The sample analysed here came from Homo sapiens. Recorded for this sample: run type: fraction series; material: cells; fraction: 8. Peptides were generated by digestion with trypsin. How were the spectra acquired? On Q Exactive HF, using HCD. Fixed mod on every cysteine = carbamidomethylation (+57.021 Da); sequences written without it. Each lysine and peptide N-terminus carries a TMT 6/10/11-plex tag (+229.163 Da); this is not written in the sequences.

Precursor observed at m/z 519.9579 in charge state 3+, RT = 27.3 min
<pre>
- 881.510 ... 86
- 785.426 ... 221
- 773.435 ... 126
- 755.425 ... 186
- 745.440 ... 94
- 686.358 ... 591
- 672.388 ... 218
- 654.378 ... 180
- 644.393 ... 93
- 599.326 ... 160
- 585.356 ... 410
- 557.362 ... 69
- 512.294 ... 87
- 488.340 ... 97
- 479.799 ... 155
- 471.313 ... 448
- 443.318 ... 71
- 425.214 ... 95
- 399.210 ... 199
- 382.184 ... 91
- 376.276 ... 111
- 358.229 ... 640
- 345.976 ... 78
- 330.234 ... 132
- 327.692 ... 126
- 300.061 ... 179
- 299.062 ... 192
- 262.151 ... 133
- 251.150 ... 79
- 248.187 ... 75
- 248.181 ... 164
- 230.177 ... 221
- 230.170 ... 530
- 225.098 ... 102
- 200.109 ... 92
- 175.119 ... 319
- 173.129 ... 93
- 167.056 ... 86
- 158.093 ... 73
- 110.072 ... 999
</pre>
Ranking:
* QLNSTVSSLHSR (prob. 0.99)
Mods: only the fixed ones | Error: +2.9 ppm | Intensity explained: 79% | Bonds covered: 11 of 11 | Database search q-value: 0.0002
Fragment annotation: H immonium at 110.072, y1-17 at 158.093, y1 at 175.119, y3(2+) at 200.109, internal HS at 225.098, whole tag at 230.170, internal LH at 251.150, y2 at 262.151, a1 at 330.234, b1 at 358.229, y3-17 at 382.184, y3 at 399.210, internal SSLH at 425.214, a2 at 443.318, b2 at 471.313, y4 at 512.294, a3 at 557.362, b3 at 585.356, y5 at 599.326, a4 at 644.393, b4-18 at 654.378, b4 at 672.388, y6 at 686.358, a5 at 745.440, b5-18 at 755.425, b5 at 773.435, y7 at 785.426